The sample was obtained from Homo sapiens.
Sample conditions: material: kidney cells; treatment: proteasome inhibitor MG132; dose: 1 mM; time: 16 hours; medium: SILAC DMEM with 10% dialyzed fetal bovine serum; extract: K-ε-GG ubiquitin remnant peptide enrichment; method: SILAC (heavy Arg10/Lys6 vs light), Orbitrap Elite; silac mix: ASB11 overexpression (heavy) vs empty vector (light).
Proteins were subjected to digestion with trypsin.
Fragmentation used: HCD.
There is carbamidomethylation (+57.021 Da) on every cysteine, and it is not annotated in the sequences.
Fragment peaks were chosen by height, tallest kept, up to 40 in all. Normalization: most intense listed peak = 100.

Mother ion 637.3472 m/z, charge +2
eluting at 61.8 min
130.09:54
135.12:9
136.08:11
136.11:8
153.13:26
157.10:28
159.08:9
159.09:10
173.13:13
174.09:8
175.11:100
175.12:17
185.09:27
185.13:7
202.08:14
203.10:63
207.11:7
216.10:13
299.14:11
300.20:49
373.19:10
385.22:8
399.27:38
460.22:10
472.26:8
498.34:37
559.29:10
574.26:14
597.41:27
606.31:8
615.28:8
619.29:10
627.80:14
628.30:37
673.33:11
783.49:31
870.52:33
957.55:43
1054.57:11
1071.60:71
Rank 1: TTNSSWVVVFK[Label:13C(6)], 99%
Precursor error: -0.9 ppm
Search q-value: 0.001
From protein: Phosphatidylinositol-binding clathrin assembly protein (PICALM, Q13492)
Species: Homo sapiens
Precursor neutral mass: 1272.680 Da
Ions assigned: y1-H2O (135.12), y1-NH3 (136.11), y1 (153.13), imm. W (159.09), int NS-CO (174.09), a2 (175.11), b2-H2O (185.09), int NS (202.08), b2 (203.10), int TN (216.10), b3-H2O (299.14), y2 (300.20), int SWV (373.19), int WVV (385.22), y3 (399.27), int SSWV (460.22), int SWVV (472.26), y4 (498.34), y5 (597.41), y6 (783.49), y7 (870.52), y8 (957.55), y9-NH3 (1054.57), y9 (1071.60)